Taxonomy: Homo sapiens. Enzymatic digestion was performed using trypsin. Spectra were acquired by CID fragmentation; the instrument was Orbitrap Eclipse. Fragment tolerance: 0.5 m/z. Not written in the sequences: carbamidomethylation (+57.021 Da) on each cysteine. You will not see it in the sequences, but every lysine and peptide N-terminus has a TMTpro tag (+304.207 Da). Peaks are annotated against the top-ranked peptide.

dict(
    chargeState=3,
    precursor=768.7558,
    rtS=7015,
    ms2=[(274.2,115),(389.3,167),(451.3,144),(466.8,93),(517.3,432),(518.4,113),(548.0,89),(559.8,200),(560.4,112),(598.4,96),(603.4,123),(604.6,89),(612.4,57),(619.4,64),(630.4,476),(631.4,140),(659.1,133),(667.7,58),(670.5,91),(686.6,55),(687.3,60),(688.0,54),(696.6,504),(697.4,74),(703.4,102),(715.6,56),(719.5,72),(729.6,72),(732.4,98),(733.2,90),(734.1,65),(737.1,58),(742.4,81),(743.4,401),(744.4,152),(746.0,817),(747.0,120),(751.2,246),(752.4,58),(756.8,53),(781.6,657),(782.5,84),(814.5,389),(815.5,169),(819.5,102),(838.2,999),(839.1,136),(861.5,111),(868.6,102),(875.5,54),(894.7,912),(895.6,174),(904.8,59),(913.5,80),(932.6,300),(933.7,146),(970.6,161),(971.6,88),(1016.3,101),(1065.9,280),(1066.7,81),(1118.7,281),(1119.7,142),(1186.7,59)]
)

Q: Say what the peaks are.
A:
  274.2 y2 +VR
  389.3 y3 +D
  517.3 y4 +Q
  630.4 y5 +L
  743.4 y6 +L
  814.5 y7 +A
  913.5 y8 +V
  970.6 y9 +G
  1186.7 y11 +SE
  619.4 b3 +SNI
  732.4 b4 +L
  861.5 b5 +E
  932.6 b6 +A
  1118.7 b7 +W
  696.6 b10^2 +SEG
  746.0 b11^2 +V
  781.6 b12^2 +A
  838.2 b13^2 +L
  894.7 b14^2 +L
  1016.3 b16^2 +QD
  1065.9 b17^2 +V
  612.4 y5-H2O
  715.6 b4-NH3
  659.1 b9-H2O^2
  737.1 b11-H2O^2
  518.4 y4 isotope
  631.4 y5 isotope
  744.4 y6 isotope
  815.5 y7 isotope
  933.7 b6 isotope
  971.6 y9 isotope
  1119.7 b7 isotope

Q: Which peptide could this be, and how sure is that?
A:
  SNILEAWSEGVALLQDVR | confident

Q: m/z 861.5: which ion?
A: The peak at m/z 861.5 is assigned to b5, which represents the first 5 residues (SNILE), charge 1+.

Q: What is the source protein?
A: Spindlin interactor and repressor of chromatin-binding protein (SPINDOC, Q9BUA3), residues 126 to 143.

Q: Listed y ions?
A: y2, y3, y4, y5, y6, y7, y8, y9 and y11.